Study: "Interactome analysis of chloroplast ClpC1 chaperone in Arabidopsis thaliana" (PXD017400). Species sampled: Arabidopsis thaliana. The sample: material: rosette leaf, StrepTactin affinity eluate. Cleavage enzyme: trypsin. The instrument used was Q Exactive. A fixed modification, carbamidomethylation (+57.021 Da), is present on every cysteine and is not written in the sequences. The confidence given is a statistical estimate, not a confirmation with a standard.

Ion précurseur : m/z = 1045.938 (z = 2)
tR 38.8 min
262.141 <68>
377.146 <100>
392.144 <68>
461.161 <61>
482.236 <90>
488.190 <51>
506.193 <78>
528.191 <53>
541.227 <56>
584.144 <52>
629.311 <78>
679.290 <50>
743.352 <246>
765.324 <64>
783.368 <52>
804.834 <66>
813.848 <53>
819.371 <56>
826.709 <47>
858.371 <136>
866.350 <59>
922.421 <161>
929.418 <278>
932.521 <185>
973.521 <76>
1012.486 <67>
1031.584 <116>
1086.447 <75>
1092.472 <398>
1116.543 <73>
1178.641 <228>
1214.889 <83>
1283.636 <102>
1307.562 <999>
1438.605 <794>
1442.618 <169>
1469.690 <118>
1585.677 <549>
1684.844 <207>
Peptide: FNDEFMSQYADNFGYSR
Estimated confidence: 0.99
Other candidates: none found
PTMs: none | Calculated mass: 2089.8476 Da | Share of listed intensity explained: 61% | Neutral mass: 2089.861 Da
Interpreted peaks:
377.15 → b3
392.14 → internal-DEF
482.24 → y4
506.19 → b4
629.31 → y5
743.35 → y6
858.37 → y7
929.42 → y8
1092.47 → y9
1307.56 → y11
1438.61 → y12
1585.68 → y13